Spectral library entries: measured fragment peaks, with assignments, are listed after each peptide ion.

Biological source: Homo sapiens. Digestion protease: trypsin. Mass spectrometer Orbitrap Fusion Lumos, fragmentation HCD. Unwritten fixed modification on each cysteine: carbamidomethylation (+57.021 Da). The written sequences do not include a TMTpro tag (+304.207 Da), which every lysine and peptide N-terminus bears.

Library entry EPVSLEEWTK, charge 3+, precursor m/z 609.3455
149.470: 45
149.479: 49
149.489: 58
149.494: 62
149.499: 54
149.504: 75
149.509: 48
149.513: 112
149.519: 110
149.523: 174
149.529: 226
149.533: 172
149.538: 451
149.544: 581
149.550: 314
149.554: 181
149.559: 235
149.565: 132
149.569: 129
149.575: 87
149.579: 57
149.584: 76
149.589: 46
149.594: 69
149.604: 47
159.092: 765 [imm W]
173.128: 117 [internal-SL-CO]
178.407: 289
201.123: 93 [internal-SL]
230.170: 83
241.082: 80 [internal-EE-H2O]
243.134: 84 [internal-LE]
259.093: 105 [internal-EE]
266.150: 54
305.215: 93 [intact tag]
330.166: 72 [internal-SLE]
350.204: 124
359.209: 61
361.214: 70 [y3-NH3++]
376.252: 52
388.288: 66
406.746: 87
434.257: 737 [b1]
451.321: 900 [y1]
489.336: 117
531.310: 116 [b2]
552.368: 999 [y2]
602.383: 94 [a3]
602.421: 155
630.379: 419 [b3]
668.373: 89
673.457: 147
699.400: 504 [b4-H2O]
717.411: 595 [b4]
720.434: 59 [y3-H2O]
738.447: 300 [y3]
782.415: 54
802.500: 312
812.484: 72 [b5-H2O]
830.495: 240 [b5]
849.477: 63 [y4-H2O]
867.489: 134 [y4]
959.536: 221 [b6]
1088.578: 380 [b7]
Assignment confidence: confident

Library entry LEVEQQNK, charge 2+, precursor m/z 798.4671
149.457: 64
149.470: 61
149.479: 79
149.484: 66
149.488: 76
149.492: 106
149.497: 66
149.501: 105
149.506: 96
149.510: 94
149.514: 190
149.519: 169
149.523: 271
149.528: 366
149.533: 231
149.537: 587
149.542: 999
149.547: 820
149.552: 319
149.556: 333
149.561: 358
149.565: 192
149.569: 209
149.574: 148
149.578: 76
149.583: 122
149.587: 72
149.591: 92
149.596: 103
149.605: 85
149.609: 60
149.618: 64
149.627: 61
178.400: 76
178.410: 559
230.170: 162
305.215: 159 [intact tag]
388.289: 74
390.305: 67 [a1]
418.300: 188 [b1]
451.321: 179 [y1]
547.343: 272 [b2]
565.365: 113 [y2]
646.412: 115 [b3]
693.424: 109 [y3]
734.439: 564
775.455: 160 [b4]
789.956: 99 [p-NH3++]
821.484: 93 [y4]
903.515: 124 [b5]
950.525: 134 [y5]
1031.573: 130 [b6]
1049.592: 101 [y6]
1145.616: 90 [b7]
1178.638: 124 [y7]
1418.771: 72
1422.786: 61
1423.792: 86
1433.802: 70
1434.796: 254
1435.795: 343
1438.805: 206
1439.808: 245
1440.812: 393
Assignment confidence: confident

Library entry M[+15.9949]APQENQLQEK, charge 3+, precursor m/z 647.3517
115.087: 68
149.494: 45
149.504: 53
149.513: 80
149.519: 81
149.523: 123
149.529: 156
149.534: 123
149.539: 332
149.544: 413
149.550: 207
149.555: 135
149.560: 164
149.565: 93
149.570: 93
149.575: 55
149.580: 46
149.585: 50
149.594: 49
178.409: 231
226.082: 138
226.118: 149 [internal-PQ]
230.170: 51
242.150: 53 [internal-QL]
243.109: 80 [internal-NQ]
305.215: 71 [intact tag]
319.187: 165
337.114: 46
345.709: 106 [y3-H2O++]
355.161: 93 [internal-PQE]
374.703: 84
388.252: 55
388.288: 50
439.225: 126
451.321: 508 [y1]
452.178: 53
452.250: 304 [b1]
459.289: 156 [b2-CH4SO]
469.204: 67 [internal-PQEN]
495.292: 105 [a2]
496.246: 52
522.284: 46
523.287: 999 [b2]
528.276: 86
551.762: 59
560.275: 300
562.352: 118 [y2-H2O]
580.237: 57
580.363: 547 [y2]
583.371: 47
597.263: 56 [internal-PQENQ]
615.370: 137
616.817: 50
684.400: 84 [b4-CH4SO]
690.410: 85 [y3-H2O]
691.395: 250 [y3-NH3]
708.421: 515 [y3]
748.398: 361 [b4]
813.443: 75 [b5-CH4SO]
821.505: 245 [y4]
877.441: 209 [b5]
927.485: 58 [b6-CH4SO]
991.483: 136 [b6]
1119.542: 100 [b7]
Assignment confidence: confident

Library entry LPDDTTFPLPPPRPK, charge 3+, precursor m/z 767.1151
120.081: 232 [imm F]
178.407: 914
178.413: 105
183.149: 62
230.170: 91
233.180: 56
305.214: 196 [intact tag]
328.114: 89 [internal-PDD]
390.303: 284 [a1]
411.151: 51
418.299: 964 [b1]
423.730: 46
441.280: 49 [y5-NH3++]
451.320: 146 [y1]
456.244: 137
465.249: 173
489.806: 70 [y6-NH3++]
498.320: 386 [y6++]
512.198: 54
538.783: 55
548.373: 86 [y2]
603.388: 287 [y8++]
619.410: 48
630.378: 128 [b3]
659.267: 75
676.923: 116 [y9++]
745.405: 173 [b4]
752.439: 50
777.970: 131 [y11++]
801.527: 54 [y4]
828.444: 54 [b5-H2O]
831.527: 55
835.486: 130 [y12++]
846.453: 72 [b5]
881.554: 78 [y5-NH3]
898.579: 180 [y5]
929.490: 180 [b6-H2O]
930.594: 45
941.524: 601 [y14++]
947.500: 184 [b6]
978.605: 97 [y6-NH3]
994.629: 56
995.632: 999 [y6]
1066.574: 53 [a7]
1069.107: 48
1069.602: 209
1072.610: 283
1076.560: 79 [b7-H2O]
1094.568: 214 [b7]
1108.717: 103 [y7]
1205.768: 848 [y8]
1304.704: 71 [b9]
1352.839: 145 [y9]
1377.720: 47
1453.885: 45 [y10]
1720.905: 65
1721.905: 111
1724.913: 83
1726.917: 101
1882.038: 142 [y14]
1977.062: 63
1985.072: 47
1989.092: 49
1991.090: 57
Assignment confidence: confident